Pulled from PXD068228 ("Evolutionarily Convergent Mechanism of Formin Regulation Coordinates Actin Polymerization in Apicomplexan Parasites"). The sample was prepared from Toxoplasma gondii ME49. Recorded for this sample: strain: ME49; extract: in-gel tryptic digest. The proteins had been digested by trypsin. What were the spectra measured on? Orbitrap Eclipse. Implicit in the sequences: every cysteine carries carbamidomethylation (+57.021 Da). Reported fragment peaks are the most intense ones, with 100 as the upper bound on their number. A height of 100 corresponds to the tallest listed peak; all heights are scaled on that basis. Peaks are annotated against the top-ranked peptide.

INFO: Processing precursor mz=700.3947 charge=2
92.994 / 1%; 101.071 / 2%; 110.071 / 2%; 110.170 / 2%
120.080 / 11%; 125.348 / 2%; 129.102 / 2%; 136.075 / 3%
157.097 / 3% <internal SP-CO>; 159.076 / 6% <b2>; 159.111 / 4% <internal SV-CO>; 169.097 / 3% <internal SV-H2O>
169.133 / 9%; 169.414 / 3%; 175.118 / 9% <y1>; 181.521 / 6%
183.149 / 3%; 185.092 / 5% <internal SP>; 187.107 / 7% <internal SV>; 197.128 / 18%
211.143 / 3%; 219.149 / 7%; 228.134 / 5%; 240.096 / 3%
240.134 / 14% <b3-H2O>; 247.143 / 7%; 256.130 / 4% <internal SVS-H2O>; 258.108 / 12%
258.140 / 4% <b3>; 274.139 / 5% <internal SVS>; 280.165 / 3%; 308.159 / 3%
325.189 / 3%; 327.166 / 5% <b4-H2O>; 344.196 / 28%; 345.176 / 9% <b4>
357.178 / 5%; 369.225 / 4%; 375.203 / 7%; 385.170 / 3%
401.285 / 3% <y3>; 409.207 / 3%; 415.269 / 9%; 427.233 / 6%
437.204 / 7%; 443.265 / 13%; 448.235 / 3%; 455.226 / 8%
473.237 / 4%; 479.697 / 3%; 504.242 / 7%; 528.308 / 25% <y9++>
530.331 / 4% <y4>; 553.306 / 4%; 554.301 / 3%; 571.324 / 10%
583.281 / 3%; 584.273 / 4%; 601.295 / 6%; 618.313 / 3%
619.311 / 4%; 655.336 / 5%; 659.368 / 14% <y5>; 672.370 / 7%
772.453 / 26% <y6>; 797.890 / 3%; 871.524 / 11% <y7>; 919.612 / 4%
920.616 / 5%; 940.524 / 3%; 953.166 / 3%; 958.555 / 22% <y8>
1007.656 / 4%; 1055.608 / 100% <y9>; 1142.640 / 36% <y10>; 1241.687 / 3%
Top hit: ASVSPSVLEELLR
Estimated probability: 0.99
Modifications: none
Chemical formula: C61H106N16O21
Monoisotopic mass: 1398.7718 Da
Precursor error: +2.1 ppm
Explained intensity: 52%
Bonds covered: 10 of 12
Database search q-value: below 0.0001
Taxon: Toxoplasma gondii
Neutral mass: 1398.775 Da